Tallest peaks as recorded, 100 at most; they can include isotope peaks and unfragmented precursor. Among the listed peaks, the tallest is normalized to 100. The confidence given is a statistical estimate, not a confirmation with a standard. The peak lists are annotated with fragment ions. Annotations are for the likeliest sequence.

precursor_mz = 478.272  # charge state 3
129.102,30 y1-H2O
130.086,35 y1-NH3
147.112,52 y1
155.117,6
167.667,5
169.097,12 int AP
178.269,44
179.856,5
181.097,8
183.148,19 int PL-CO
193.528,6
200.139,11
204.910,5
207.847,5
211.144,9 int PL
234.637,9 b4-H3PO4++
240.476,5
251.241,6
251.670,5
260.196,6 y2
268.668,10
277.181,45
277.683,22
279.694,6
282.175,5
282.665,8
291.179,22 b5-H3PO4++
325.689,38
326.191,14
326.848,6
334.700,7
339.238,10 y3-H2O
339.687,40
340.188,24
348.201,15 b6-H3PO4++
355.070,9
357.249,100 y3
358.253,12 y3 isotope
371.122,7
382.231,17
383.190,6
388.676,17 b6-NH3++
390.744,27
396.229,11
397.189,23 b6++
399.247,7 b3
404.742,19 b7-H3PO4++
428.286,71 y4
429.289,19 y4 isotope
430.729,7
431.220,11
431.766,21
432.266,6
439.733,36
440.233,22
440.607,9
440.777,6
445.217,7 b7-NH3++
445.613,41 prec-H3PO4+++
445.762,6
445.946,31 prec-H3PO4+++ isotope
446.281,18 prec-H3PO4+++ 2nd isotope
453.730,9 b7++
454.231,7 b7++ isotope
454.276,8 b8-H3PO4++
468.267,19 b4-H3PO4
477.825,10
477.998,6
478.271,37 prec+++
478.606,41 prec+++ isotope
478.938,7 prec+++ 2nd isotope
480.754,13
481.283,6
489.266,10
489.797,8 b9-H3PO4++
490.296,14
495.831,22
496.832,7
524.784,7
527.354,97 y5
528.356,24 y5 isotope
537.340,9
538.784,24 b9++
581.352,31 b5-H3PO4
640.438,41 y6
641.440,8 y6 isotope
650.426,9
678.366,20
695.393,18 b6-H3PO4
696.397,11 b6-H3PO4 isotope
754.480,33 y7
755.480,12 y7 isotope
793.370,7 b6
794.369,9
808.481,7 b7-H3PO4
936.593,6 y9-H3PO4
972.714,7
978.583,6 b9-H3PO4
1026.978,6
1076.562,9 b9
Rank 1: RKNS(ph)LNIVAPLK
Reliability: 99%
Calculated mass: 1431.7963 Da; Measured neutral mass: 1431.794 Da; Order not fixed by the main ion series: R1-N3, S4-L5

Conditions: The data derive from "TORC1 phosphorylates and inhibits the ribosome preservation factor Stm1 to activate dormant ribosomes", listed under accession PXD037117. Species listed for the study: Saccharomyces cerevisiae and Homo sapiens. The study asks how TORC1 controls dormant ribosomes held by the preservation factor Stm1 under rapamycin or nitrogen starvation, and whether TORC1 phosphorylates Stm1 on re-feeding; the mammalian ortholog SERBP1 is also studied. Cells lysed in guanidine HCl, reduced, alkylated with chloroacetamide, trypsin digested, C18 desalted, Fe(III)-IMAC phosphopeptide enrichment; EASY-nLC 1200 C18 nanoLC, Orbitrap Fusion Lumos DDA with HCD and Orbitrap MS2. Conditions of this sample: extract: phosphopeptides (Fe(III)-IMAC enrichment). Spectra were acquired on Orbitrap Fusion Lumos.